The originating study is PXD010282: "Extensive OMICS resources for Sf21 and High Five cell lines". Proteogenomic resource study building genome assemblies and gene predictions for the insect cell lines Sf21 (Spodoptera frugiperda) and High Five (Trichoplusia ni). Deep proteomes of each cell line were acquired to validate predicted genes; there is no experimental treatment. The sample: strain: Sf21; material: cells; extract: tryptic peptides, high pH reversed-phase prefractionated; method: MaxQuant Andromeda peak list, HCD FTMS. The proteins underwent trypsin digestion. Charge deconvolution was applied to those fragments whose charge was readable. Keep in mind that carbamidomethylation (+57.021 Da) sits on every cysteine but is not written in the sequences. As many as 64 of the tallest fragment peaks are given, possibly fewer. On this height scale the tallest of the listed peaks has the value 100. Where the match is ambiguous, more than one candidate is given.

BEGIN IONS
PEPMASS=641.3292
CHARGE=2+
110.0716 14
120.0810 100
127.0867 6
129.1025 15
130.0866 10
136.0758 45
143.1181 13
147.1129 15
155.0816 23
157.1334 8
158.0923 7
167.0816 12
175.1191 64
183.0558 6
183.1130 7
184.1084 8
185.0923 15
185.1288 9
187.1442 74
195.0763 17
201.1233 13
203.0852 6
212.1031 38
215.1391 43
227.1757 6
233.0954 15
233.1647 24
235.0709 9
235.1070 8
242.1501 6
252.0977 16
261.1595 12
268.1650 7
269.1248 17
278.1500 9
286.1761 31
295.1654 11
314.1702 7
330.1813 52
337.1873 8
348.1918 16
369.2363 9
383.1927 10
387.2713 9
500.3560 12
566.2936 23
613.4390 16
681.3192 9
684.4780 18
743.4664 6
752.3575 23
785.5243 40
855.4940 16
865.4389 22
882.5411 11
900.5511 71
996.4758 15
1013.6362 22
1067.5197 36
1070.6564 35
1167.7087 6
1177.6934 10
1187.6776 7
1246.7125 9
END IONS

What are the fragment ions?
175.12: y1 +R; 566.29: y4 +LYD; 681.32: y5 +D; 752.36: y6 +A; 865.44: y7 +L; 996.48: y8 +M; 1067.52: y9 +A; 215.14: b2 +TL; 286.18: b3 +A; 158.09: y1-NH3; 268.17: b3-H2O; 187.14: a2; 136.08: imm Y

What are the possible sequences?
  TLAMLADLYDR, 99%